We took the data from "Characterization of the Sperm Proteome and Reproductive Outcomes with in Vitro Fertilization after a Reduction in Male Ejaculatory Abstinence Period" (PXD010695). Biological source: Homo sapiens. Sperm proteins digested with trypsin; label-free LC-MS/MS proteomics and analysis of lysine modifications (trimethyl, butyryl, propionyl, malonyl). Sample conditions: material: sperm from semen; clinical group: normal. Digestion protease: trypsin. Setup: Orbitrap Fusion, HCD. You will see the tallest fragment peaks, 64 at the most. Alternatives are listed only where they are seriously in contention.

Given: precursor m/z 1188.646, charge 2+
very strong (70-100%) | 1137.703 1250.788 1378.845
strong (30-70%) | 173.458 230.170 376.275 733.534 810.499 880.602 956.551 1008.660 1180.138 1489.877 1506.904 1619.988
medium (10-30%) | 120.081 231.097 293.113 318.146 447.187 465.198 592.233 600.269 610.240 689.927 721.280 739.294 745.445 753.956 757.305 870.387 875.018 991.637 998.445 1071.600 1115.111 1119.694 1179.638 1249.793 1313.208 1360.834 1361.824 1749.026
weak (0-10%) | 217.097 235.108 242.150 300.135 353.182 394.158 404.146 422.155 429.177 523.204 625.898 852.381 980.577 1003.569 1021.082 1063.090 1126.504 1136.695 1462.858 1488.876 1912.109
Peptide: FSTEYELQQLEQFK[+229.1629]K[+229.1629] [0.99]
Mods: a TMT 6/10/11-plex tag on K14 and a TMT 6/10/11-plex tag on K15; Calculated monoisotopic mass: 2375.2779 Da; Intensity explained: 87%; Bonds covered: 13 of 14; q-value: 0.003; Protein match: Aminopeptidase N (ANPEP, P15144); Measured neutral mass: 2375.277 Da; Order taken from the database: T3-E4
Peak identities:
| m/z | ion |
|---|---|
| 1137.703 | y5 |
| 1250.788 | y6 |
| 1378.845 | y7 |
| 230.170 | intact tag |
| 1506.904 | y8 |
| 1008.660 | y4 |
| 880.602 | y3 |
| 376.275 | y1 |
| 1180.138 | prec-NH3++ |
| 1619.988 | y9 |
| 733.534 | y2 |
| 810.499 | y9++ |
| 956.551 | y11++ |
| 1489.877 | y8-NH3 |
| 1361.824 | y7-NH3 |
| 753.956 | y8++ |
| 293.113 | internal EY |
| 1749.026 | y10 |
| 318.146 | b3-H2O |
| 875.018 | y10++ |
| 447.187 | b4-H2O |
| 1179.638 | prec-H2O++ |
| 231.097 | internal TE |
| 465.198 | b4 |
| 745.445 | y8-NH3++ |
| 739.294 | b6-H2O |
| 1071.600 | y13++ |
| 120.081 | immonium F |
| 1360.834 | y7-H2O |
| 991.637 | y4-NH3 |
| 689.927 | y7++ |
| 1119.694 | y5-H2O |
| 757.305 | b6 |
| 1115.111 | y14++ |
| 998.445 | b8 |
| 870.387 | b7 |
| 404.146 | internal EYE-H2O |
| 217.097 | b2-H2O |
| 523.204 | internal TEYE |
| 394.158 | internal TEY |
| 235.108 | b2 |
| 1126.504 | b9 |
| 422.155 | internal EYE |
| 852.381 | b7-H2O |
| 1063.090 | y13-NH3++ |
| 1912.109 | y11 |
| 242.150 | internal LQ |